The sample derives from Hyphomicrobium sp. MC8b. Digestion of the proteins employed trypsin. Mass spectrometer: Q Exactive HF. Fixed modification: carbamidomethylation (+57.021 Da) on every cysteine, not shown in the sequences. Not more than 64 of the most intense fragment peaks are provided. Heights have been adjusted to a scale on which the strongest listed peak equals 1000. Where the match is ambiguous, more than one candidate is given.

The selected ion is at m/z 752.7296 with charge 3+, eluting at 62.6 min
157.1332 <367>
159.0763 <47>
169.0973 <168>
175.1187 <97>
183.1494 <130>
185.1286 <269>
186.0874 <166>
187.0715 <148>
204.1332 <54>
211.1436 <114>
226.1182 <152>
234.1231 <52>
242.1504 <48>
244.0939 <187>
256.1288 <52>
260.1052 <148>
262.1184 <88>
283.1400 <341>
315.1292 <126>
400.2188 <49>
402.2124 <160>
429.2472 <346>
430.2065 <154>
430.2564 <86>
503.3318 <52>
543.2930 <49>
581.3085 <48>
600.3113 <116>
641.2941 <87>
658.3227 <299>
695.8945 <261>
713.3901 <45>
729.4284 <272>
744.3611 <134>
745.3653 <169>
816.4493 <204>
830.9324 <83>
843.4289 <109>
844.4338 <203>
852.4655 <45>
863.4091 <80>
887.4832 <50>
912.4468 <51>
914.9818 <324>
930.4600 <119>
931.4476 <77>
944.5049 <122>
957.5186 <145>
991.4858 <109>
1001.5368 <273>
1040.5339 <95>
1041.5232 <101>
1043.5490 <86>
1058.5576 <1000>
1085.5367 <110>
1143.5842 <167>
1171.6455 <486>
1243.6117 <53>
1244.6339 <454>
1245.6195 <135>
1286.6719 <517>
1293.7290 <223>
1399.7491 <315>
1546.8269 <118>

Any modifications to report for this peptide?
No, there is none to report.

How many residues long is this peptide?
The peptide has 23 residues.

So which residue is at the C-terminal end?
K (lysine).

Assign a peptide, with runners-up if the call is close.
* LAGGEPANFLDIGGGASPERVTK | 0.99

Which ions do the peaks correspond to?
503.3318	y4
729.4284	y6
816.4493	y7
887.4832	y8
944.5049	y9
1001.5368	y10
1058.5576	y11
1171.6455	y12
1286.6719	y13
1399.7491	y14
1546.8269	y15
830.9324	y16++
914.9818	y18++
185.1286	b2
242.1504	b3
1085.5367	b11
400.2188	y7-NH3++
1040.5339	y11-H2O
1041.5232	y11-NH3
157.1332	a2
159.0763	AS internal
169.0973	PA internal
186.0874	AN internal
187.0715	GE internal
234.1231	NF-CO internal
244.0939	GGE internal
256.1288	ASP internal
262.1184	NF internal
283.1400	PAN internal
315.1292	AGGE internal
430.2065	PANF internal
543.2930	PANFL internal
658.3227	PANFLD internal

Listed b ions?
b2, b3 and b11.

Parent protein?
Succinate--CoA ligase [ADP-forming] subunit beta (sucC, A0A1I7NRW1, Hyphomicrobium facile), residues 277 to 299 (shared; other genes: 1).

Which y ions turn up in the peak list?
y4, y6, y7, y8, y9, y10, y11, y12, y13, y14, y15, y16 and y18.